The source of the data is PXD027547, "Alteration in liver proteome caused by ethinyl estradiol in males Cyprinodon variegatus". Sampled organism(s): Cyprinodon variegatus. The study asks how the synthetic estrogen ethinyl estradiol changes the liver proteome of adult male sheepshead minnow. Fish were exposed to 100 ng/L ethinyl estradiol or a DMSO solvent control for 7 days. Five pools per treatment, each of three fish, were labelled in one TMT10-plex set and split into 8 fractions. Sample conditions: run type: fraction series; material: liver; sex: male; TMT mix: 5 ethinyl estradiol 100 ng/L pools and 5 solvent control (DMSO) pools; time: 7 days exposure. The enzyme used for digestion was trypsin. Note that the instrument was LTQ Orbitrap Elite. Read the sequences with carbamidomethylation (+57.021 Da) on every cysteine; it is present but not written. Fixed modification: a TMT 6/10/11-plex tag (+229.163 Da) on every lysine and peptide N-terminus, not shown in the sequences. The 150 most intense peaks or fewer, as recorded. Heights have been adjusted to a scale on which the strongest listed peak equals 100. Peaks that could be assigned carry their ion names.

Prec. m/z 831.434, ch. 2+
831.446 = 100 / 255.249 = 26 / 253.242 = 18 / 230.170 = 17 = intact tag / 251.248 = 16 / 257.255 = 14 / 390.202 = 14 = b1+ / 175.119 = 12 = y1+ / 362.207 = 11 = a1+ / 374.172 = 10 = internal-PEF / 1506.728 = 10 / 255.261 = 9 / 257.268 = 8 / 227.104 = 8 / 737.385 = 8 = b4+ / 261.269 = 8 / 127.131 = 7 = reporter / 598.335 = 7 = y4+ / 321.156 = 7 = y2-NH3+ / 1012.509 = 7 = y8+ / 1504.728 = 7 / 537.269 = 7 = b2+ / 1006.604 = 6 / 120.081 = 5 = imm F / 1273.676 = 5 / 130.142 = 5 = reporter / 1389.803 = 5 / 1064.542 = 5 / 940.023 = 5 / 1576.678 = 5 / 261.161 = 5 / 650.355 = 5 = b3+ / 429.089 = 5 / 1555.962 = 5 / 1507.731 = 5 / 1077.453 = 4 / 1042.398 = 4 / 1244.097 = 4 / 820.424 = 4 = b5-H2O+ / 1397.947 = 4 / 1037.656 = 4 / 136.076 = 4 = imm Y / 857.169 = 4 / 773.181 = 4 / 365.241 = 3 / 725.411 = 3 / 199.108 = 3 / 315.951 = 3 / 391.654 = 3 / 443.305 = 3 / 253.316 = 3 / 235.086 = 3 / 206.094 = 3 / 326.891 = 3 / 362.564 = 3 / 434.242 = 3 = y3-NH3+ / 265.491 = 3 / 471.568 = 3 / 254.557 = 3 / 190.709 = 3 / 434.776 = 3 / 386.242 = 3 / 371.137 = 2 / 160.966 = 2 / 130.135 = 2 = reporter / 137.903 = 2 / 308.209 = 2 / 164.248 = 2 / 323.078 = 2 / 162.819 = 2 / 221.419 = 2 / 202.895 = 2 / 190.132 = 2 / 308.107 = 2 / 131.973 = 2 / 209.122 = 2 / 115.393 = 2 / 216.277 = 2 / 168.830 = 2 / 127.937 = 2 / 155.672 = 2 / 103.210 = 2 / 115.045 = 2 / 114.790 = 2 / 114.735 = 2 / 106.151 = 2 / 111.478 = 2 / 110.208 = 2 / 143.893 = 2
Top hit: CFLSTPEFLYR [very strong]
Mods: only the fixed ones
Formula: C75[13C]4H117N16[15N]O20S
Calculated mass: 1660.8486 Da
Explained intensity: 25%
Bonds covered: 6 of 10
Taxon: Cyprinodon variegatus